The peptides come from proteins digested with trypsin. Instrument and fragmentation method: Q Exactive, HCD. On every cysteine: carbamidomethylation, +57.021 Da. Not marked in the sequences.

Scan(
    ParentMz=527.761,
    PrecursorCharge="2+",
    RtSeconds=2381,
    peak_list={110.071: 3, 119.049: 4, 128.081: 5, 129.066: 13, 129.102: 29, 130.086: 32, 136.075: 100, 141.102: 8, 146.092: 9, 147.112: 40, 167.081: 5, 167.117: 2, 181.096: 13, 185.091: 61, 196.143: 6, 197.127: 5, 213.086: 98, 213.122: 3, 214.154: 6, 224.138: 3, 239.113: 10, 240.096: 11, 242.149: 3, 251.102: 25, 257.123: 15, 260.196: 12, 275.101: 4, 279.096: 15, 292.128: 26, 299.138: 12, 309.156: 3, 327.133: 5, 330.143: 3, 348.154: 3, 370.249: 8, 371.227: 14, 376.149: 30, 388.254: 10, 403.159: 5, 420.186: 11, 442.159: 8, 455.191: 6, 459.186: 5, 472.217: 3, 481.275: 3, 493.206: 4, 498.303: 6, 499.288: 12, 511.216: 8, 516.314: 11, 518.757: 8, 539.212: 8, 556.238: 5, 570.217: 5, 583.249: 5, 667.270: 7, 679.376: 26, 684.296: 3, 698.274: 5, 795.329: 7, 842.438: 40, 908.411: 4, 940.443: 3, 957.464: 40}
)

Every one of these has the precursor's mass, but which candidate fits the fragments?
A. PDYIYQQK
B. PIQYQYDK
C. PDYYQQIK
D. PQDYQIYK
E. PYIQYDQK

(C)
b and y ions matched in the spectrum: 7 for A, 3 for B, 13 for C, 3 for D and 3 for E.

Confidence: almost certain, 99%
Peak identities:
136.075 → immonium Y
213.086 → b2+
185.091 → a2+
147.112 → y1+
842.438 → y6+
957.464 → y7+
130.086 → y1-NH3+
376.149 → b3+
129.102 → y1-H2O+
292.128 → int(YQ)
679.376 → y5+
251.102 → int(DY-CO)
257.123 → int(QQ)
279.096 → int(DY)
371.227 → y3-NH3+
299.138 → int(YY-CO)
260.196 → y2+
499.288 → y4-NH3+
516.314 → y4+
420.186 → int(YQQ)
388.254 → y3+
511.216 → a4+
518.757 → prec-H2O++
539.212 → b4+
442.159 → int(DYY)
667.270 → b5+
795.329 → b6+
498.303 → y4-H2O+
214.154 → int(QI-CO)
455.191 → int(YYQ)
570.217 → int(DYYQ)
327.133 → int(YY)
583.249 → int(YYQQ)
908.411 → b7+
348.154 → a3+
940.443 → y7-NH3+
242.149 → int(QI)